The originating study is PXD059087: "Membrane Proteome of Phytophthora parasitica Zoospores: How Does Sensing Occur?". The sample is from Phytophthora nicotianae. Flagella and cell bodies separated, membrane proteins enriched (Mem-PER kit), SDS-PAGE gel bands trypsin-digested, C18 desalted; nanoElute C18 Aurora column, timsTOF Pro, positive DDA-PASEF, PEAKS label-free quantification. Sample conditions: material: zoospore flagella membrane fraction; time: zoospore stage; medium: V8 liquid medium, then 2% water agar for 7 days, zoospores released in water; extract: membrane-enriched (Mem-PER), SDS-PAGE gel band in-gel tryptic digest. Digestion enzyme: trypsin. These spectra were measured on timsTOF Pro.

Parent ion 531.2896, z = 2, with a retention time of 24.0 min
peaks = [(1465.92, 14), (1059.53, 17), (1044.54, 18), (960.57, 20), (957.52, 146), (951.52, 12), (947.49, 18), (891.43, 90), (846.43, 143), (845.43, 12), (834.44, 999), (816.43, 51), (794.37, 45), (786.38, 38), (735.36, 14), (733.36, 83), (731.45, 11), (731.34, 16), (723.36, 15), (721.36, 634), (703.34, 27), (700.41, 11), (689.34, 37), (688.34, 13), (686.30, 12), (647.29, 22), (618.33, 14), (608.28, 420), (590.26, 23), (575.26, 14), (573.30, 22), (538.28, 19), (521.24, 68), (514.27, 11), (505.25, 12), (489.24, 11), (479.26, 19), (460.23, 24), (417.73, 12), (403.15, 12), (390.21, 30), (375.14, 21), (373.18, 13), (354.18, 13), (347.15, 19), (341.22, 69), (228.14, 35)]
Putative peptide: NILLSMQDK
Certainty: 99%
PTMs: none
Neutral mass: 1060.565 Da
Residues whose order the peaks leave open: N1-I2, M6-K9
Annotation: 521.24: y4, 608.28: y5, 721.36: y6, 834.44: y7, 417.73: y7++, 341.22: b3, 373.18: y3-NH3, 703.34: y6-H2O, 816.43: y7-H2O, 375.14: internal MQD, 460.23: internal LSMQ